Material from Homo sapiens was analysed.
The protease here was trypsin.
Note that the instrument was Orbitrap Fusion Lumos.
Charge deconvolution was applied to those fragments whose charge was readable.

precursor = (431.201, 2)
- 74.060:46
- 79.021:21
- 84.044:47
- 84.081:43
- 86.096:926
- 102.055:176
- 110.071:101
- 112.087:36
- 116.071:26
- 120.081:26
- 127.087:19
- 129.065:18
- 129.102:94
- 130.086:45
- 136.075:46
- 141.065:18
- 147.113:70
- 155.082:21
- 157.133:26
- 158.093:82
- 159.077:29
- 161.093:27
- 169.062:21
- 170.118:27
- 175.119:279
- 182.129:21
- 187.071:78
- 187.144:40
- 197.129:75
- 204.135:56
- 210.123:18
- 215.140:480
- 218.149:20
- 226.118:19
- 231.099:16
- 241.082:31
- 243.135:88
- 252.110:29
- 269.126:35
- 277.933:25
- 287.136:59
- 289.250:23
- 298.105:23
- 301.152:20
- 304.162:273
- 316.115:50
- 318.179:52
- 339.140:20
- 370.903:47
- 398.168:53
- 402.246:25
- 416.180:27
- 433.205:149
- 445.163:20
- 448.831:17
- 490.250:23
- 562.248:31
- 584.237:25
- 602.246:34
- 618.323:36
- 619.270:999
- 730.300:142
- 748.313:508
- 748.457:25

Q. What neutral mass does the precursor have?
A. (m/z − 1.00728) × 2 = 860.387 Da.

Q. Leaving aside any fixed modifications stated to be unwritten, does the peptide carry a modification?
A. Modifications to report: none.

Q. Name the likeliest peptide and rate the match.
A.
- LEGEEER	high, 99%

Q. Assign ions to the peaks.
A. 84.044 = imm(E-H2O), 86.096 = imm(L/I), 102.055 = imm(E), 112.087 = imm(R-NH3), 158.093 = y1-NH3, 159.077 = int EG-CO, 169.062 = int EG-H2O, 175.119 = y1, 187.071 = int EG, 215.140 = a2, 243.135 = b2, 287.136 = y2-NH3, 298.105 = int EGE-H2O, 304.162 = y2, 316.115 = int EGE, 416.180 = y3-NH3, 433.205 = y3, 562.248 = y4, 602.246 = y5-NH3, 619.270 = y5, 730.300 = y6-H2O, 748.313 = y6

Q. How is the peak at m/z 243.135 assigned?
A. The ion b2 gives the peak at m/z 243.135; it corresponds to the first 2 residues (LE), charge 1+.